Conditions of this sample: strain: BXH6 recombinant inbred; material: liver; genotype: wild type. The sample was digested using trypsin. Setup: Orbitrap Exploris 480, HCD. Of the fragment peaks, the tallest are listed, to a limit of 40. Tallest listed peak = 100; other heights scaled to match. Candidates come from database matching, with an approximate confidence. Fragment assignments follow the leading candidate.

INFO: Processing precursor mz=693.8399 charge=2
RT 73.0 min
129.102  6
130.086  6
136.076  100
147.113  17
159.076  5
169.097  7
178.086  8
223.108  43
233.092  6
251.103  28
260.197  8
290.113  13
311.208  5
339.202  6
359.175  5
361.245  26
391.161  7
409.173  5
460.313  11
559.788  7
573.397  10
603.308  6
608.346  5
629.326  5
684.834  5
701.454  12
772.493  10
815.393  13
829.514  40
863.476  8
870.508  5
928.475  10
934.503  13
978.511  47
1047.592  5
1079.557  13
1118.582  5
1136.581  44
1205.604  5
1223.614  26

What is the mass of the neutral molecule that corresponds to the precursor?
Take the m/z, subtract 1.00728, multiply what remains by 2, and you get 1385.665 Da.

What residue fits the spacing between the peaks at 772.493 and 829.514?
Peak-to-peak difference 57.021; matches glycine (G), residue mass 57.021.

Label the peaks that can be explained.
* 147.11 = y1
* 260.20 = y2
* 361.25 = y3
* 460.31 = y4
* 573.40 = y5
* 701.45 = y6
* 772.49 = y7
* 829.51 = y8
* 978.51 = y9
* 1079.56 = y10
* 1136.58 = y11
* 1223.61 = y12
* 251.10 = b2
* 409.17 = b4
* 129.10 = y1-18
* 130.09 = y1-17
* 559.79 = y11-18(2+)
* 1205.60 = y12-18
* 603.31 = y12-18(2+)
* 233.09 = b2-18
* 290.11 = b3-18
* 391.16 = b4-18
* 223.11 = a2
* 684.83 = p-18(2+)
* 159.08 = int(GT)
* 136.08 = imm Y

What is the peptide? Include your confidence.
1. YSGTC[Methylthio]GAQLVTLK 99%
Probable second peptide in the scan: IMNVIGEPIDER (2+, m/z 693.36): b3 359.18, y5 629.33, y7 815.39, y8 928.48